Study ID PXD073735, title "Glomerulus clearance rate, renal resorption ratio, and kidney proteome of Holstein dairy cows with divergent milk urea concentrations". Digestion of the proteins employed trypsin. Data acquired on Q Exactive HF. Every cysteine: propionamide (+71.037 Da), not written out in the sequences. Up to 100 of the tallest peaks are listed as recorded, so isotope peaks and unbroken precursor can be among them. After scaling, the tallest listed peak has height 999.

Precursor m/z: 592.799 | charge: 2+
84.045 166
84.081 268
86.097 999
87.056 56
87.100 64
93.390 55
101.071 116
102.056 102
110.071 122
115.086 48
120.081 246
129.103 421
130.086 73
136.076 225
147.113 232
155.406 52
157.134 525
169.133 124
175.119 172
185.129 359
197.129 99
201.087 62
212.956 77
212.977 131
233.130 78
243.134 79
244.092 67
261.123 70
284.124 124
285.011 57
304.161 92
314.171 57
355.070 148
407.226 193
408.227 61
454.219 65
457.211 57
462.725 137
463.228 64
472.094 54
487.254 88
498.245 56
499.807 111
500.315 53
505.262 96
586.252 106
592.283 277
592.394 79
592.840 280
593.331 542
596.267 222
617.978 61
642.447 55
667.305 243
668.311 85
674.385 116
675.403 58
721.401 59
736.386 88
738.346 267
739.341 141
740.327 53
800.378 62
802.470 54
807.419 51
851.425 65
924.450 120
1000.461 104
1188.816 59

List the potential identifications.
ALEATIEYM[+15.9949]K (confidence 99%)

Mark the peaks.
immonium E-H2O	84.045
immonium K-NH3	84.081
immonium L/I	86.097
immonium L/I isotope	87.100
immonium E	102.056
y1-H2O	129.103
y1-NH3	130.086
immonium Y	136.076
y1	147.113
a2	157.134
b2	185.129
b3	314.171
y3	457.211
y4	586.252
y6-CH4SO	736.386
y6	800.378
y7-CH4SO	807.419
y8	1000.461
Another precursor seems to contribute: KHEAIETDIAAYEER, 3+, precursor 592.29. Ions: y1 175.119, y2 304.161, y4 596.267, y5 667.305, y6 738.346, y7 851.425